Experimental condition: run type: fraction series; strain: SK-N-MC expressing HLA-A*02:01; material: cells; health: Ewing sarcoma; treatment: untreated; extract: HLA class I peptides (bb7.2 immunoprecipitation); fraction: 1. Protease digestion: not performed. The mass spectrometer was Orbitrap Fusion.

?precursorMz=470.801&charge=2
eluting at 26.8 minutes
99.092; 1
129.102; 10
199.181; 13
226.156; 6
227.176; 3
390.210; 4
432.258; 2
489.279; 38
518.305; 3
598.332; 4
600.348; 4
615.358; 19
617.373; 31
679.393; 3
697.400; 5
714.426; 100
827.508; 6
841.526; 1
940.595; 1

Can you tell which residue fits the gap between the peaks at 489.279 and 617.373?
The gap comes to 128.094. The residue that fits is lysine (K), residue mass 128.095.

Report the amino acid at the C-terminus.
Valine (V).

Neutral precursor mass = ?
From (m/z − 1.00728) × 2 we get 939.587 Da.

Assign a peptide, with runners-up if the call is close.
  ILPKGSARV (confidence 0.95)

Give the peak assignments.
432.258 is y4, 489.279 is y5, 617.373 is y6, 714.426 is y7, 827.508 is y8, 227.176 is b2, 600.348 is y6-17, 697.400 is y7-17, 199.181 is a2, 940.595 is parent, 226.156 is internal PK

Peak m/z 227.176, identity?
That peak, m/z 227.176, is b2: the first 2 residues (IL), charge 1+.